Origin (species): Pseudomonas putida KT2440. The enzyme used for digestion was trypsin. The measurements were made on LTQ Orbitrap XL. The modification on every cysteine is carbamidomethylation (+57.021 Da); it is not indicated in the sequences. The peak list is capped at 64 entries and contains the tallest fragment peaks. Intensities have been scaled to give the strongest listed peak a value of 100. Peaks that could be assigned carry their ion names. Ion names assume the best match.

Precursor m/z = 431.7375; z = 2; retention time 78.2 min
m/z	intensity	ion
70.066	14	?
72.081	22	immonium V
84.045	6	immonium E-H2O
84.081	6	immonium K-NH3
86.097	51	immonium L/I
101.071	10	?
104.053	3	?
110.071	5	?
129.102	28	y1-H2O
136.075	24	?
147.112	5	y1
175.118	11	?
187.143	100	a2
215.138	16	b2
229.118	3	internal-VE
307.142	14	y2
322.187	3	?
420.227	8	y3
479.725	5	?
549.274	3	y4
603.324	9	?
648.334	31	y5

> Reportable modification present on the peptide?
Negative.

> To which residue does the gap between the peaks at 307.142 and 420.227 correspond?
A residue mass of 113.084, that of leucine or isoleucine (L/I), matches the observed gap of 113.085.

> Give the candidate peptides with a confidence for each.
TIVELCK (confidence 0.99)

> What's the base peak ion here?
Identity of m/z 187.143: a2 - the first 2 residues (TI), charge 1+, minus CO.

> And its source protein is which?
Dihydroxy-acid dehydratase (ilvD, Q88CQ2), residues 236 to 242.

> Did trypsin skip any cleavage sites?
Zero.

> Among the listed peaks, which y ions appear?
y1, y2, y3, y4 and y5.